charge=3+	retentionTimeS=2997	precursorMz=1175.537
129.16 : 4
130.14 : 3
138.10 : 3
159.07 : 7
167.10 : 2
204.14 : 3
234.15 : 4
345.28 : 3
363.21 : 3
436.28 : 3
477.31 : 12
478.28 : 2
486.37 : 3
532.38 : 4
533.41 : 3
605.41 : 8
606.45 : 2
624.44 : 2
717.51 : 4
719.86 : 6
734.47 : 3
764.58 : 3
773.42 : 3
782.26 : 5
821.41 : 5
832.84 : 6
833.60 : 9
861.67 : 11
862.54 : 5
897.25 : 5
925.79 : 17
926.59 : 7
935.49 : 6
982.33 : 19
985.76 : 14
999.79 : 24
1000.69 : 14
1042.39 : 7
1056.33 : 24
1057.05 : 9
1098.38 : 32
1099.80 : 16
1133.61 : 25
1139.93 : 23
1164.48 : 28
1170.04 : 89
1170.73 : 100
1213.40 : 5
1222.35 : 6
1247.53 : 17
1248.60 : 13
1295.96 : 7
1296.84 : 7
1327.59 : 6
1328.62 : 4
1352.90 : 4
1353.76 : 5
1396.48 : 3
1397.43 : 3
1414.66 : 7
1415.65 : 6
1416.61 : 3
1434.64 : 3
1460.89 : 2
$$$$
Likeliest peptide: RLSENNCSLDDWEIGAGHLSSSAFNSEKNESK [99%]
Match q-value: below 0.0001
Protein: LIM domain and actin-binding protein 1 (Lima1, Q9ERG0)
Position in protein: 223-254
Taxon: Mus musculus
Precursor neutral mass: 3523.589 Da
Stretches of unproven order: R1-S3, N5-D11, W12-E13, G17-H18, S21-A23, S31-K32
Peaks accounted for:
159.07,immonium W
234.15,y2
345.28,y3-H2O
363.21,y3
477.31,y4
478.28,y4 isotope
486.37,b4
605.41,y5
606.45,y5 isotope
624.44,b11++
734.47,y6
764.58,y14++
821.41,y7
861.67,y16++
897.25,y17++
925.79,y18++
935.49,y8
982.33,y19++
999.79,b18++
1056.33,b19++
1057.05,y29+++
1099.80,b20++
1139.93,y21++
1222.35,b23++
1247.53,b11
1248.60,b11 isotope
1295.96,b24++
1327.59,y12
1328.62,y12 isotope
1352.90,b25++
1414.66,y13

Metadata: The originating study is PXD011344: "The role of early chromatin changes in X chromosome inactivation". The sample material stems from Mus musculus. Recorded for this sample: strain: TX1072 female embryonic stem cell line or derived clone; material: embryonic stem cell nuclear extract; extract: anti-FLAG immunoprecipitation, on-bead digest. Protein cleavage by trypsin. For these measurements the instrument was Orbitrap Fusion and fragmentation was done by HCD. Fragment m/z values are accurate only to about 0.5.